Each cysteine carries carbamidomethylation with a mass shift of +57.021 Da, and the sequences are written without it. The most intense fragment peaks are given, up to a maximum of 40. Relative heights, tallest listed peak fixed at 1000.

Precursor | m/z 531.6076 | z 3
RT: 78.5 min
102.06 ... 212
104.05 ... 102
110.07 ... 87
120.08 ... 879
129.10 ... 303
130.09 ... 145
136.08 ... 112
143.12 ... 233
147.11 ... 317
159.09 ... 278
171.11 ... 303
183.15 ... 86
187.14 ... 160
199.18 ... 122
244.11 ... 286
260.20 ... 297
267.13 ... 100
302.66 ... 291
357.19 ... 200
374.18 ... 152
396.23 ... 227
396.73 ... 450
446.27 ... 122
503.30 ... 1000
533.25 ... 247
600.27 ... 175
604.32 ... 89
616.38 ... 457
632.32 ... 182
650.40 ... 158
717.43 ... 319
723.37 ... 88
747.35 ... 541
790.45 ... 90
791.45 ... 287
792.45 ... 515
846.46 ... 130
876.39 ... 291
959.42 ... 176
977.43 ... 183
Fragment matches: 147.11 -> y1 | 260.20 -> y2 | 446.27 -> y3 | 503.30 -> y4 | 616.38 -> y5 | 717.43 -> y6 | 723.37 -> y12++ | 533.25 -> b4 | 267.13 -> b4++ | 632.32 -> b5 | 747.35 -> b6 | 374.18 -> b6++ | 876.39 -> b7 | 977.43 -> b8 | 129.10 -> y1-H2O | 130.09 -> y1-NH3 | 244.11 -> b2-H2O | 959.42 -> b8-H2O | 604.32 -> a5 | 143.12 -> int. IG-CO | 171.11 -> int. IG | 357.19 -> int. IGW | 102.06 -> Imm-E | 120.08 -> Imm-F | 159.09 -> Imm-W
Proposed sequence: FNRDVDETIGWIK
Probability correct: 0.99
Modified residues: none
Calculated mass: 1591.7995 Da
Explained intensity: 71%
Bonds covered: 10 of 12
From protein: Spectrin alpha chain, non-erythrocytic 1 (Sptan1, P16546)
Residues: 260-272
Organism: Mus musculus
Measured neutral mass: 1591.801 Da

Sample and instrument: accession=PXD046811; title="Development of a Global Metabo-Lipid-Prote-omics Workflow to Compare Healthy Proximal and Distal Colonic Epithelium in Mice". Organism: Mus musculus. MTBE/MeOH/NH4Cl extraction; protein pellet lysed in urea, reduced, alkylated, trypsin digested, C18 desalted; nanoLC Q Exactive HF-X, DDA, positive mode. Conditions of this sample: genotype: wild type; health: healthy. Digestion protease: trypsin. These are HCD spectra acquired on Q Exactive HF-X.